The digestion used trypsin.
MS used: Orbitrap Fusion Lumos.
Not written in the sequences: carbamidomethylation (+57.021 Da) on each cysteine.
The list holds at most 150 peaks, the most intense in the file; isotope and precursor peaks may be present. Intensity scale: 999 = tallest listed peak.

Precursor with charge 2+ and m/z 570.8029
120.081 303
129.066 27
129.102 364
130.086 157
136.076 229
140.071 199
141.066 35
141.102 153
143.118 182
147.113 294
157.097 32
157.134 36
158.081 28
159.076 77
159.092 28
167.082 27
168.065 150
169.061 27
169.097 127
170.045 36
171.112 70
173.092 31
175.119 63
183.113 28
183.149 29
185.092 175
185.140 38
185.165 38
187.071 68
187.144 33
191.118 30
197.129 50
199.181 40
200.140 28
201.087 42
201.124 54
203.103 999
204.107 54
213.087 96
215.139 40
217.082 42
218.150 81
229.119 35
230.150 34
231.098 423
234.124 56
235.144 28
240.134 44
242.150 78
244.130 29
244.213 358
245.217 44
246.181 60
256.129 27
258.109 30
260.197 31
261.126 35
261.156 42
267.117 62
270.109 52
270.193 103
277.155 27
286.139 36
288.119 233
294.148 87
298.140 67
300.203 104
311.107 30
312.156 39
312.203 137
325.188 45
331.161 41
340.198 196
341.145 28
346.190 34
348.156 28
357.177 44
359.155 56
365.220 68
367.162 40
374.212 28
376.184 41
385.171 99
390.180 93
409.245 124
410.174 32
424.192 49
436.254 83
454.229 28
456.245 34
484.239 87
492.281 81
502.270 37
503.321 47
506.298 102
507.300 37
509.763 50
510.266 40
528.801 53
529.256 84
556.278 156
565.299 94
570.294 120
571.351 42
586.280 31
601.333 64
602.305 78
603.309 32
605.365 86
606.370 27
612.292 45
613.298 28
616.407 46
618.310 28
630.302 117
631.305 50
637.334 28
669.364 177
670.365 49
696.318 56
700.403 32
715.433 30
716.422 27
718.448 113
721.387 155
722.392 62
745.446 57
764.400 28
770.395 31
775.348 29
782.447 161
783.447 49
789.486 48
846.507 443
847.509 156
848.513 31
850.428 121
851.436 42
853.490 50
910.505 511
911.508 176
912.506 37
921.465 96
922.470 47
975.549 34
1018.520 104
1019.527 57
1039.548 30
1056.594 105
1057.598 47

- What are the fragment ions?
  {"147.113": "y1+ +K", "246.181": "y2+ +V", "409.245": "y3+ +Y", "556.278": "y4+ +M[+15.9949]", "669.364": "y5+ +L", "782.447": "y6+ +L", "853.490": "y7+ +A", "910.505": "y8+ +G", "1039.548": "y9+ +E", "231.098": "b2+ +TE", "288.119": "b3+ +G", "359.155": "b4+ +A", "129.102": "y1-H2O+", "130.086": "y1-NH3+", "492.281": "y4-CH4SO+", "605.365": "y5-CH4SO+", "718.448": "y6-CH4SO+", "789.486": "y7-CH4SO+", "846.507": "y8-CH4SO+", "975.549": "y9-CH4SO+", "213.087": "b2-H2O+", "270.109": "b3-H2O+", "341.145": "b4-H2O+", "454.229": "b5-H2O+", "203.103": "a2+", "331.161": "a4+", "242.150": "int(GAL)", "258.109": "int(EGA)", "374.212": "int(LLM[+15.9949])", "410.174": "int(M[+15.9949]YV)", "424.192": "int(LM[+15.9949]Y)", "136.076": "Imm-Y", "204.107": "a2+ M+1", "606.370": "y5-CH4SO+ M+1", "670.365": "y5+ M+1", "783.447": "y6+ M+1", "847.509": "y8-CH4SO+ M+1", "848.513": "y8-CH4SO+ M+2", "911.508": "y8+ M+1", "912.506": "y8+ M+2"}

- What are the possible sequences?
  TEGALLM[+15.9949]YVK
Reliability: firm, 99%